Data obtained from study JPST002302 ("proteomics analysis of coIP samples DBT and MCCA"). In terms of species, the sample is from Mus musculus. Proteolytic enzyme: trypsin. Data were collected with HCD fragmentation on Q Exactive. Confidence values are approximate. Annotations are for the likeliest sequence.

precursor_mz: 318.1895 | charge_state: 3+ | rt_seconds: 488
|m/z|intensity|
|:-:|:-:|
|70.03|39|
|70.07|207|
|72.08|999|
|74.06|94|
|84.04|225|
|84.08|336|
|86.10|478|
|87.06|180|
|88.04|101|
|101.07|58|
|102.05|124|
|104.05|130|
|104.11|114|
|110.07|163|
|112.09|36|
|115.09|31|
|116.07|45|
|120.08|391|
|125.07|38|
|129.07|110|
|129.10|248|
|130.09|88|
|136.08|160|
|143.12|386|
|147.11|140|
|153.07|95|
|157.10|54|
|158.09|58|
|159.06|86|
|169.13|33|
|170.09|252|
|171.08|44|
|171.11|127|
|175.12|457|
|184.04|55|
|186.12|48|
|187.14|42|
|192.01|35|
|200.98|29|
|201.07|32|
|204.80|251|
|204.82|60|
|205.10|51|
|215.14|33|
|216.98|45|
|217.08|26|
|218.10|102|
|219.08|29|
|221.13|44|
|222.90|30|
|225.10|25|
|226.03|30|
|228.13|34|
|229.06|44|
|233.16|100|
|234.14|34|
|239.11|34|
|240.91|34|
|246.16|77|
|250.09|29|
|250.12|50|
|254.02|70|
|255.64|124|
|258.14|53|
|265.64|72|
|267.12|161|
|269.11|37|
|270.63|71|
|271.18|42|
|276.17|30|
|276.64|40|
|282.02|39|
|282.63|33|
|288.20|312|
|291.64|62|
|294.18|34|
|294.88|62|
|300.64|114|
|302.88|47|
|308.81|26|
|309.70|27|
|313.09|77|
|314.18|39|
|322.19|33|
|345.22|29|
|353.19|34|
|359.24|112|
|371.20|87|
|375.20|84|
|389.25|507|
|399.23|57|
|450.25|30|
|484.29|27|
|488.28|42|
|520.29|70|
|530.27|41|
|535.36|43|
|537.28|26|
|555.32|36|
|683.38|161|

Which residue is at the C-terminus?
K (lysine).

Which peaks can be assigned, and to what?
immonium V = 72.08; y1^2+ = 74.06; immonium K-NH3 = 84.08; immonium L/I = 86.10; immonium H = 110.07; y1-H2O = 129.10; y1-NH3 = 130.09; a2 = 143.12; y1 = 147.11; b2 = 171.11; internal AVG = 228.13; y2 = 234.14; internal ALH = 322.19; y3-H2O = 353.19; y3 = 371.20; y4 = 484.29; y5 = 555.32; y7 = 683.38

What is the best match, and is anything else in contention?
VAVGAALHSK (high)

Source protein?
Protein transport protein Sec31B (Sec31b, Q3TZ89), residues 786 to 795.

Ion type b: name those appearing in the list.
b2.